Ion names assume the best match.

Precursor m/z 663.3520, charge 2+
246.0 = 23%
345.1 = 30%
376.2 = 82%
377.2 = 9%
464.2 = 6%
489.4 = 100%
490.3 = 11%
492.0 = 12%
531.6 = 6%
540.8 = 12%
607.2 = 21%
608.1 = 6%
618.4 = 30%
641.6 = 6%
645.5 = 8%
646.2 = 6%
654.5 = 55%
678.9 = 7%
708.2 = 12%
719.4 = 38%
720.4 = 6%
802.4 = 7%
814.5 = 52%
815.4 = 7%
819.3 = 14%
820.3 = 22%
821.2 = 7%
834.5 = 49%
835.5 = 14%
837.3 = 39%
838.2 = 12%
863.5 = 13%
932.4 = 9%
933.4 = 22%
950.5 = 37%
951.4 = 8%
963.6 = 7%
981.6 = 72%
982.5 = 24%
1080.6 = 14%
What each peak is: 246.0 b2; 345.1 b3; 376.2 y1; 377.2 y1+i; 464.2 a4; 489.4 y2; 490.3 y2+i; 492.0 b4; 540.8 y7²⁺; 607.2 b5; 608.1 b5+i; 618.4 y3; 654.5 prec-H2O²⁺; 708.2 b6; 719.4 y4; 720.4 y4+i; 819.3 b7-H2O; 820.3 b7-NH3; 821.2 b7-NH3+i; 834.5 y5; 835.5 y5+i; 837.3 b7; 838.2 b7+i; 932.4 b8-H2O; 933.4 b8-NH3; 950.5 b8; 951.4 b8+i; 963.6 y6-H2O; 981.6 y6; 982.5 y6+i; 1080.6 y7
Rank 1: MNVFDTELK[TMT6plex]
Match confidence: firm, 99%
Modifications: a TMT 6/10/11-plex tag on K9 | Chemical formula: C56[13C]4H97N12[15N]O18S | Intensity explained: 88% | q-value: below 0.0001 | Protein match: Sarcoplasmic/endoplasmic reticulum calcium ATPase 2 (ATP2A2, P16615) | Position in protein: 452-460 | Protein's organism: Homo sapiens | Measured neutral mass: 1324.689 Da | Order not shown by the fragments: M1-N2

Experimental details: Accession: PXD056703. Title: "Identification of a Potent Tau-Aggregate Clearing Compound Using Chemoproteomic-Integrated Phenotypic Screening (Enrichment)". Biological source: Homo sapiens. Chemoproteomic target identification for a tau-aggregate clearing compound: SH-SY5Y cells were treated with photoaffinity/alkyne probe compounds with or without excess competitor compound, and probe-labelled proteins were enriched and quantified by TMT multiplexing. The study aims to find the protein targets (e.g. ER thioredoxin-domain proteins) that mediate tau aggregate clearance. The sample: strain: SH-SY5Y; material: cell lysate; extract: streptavidin enrichment of probe-labelled proteins. The sample was digested using trypsin. Tandem mass spectra were obtained on Orbitrap Fusion Lumos by means of CID fragmentation. Fragment tolerance: 0.5 m/z.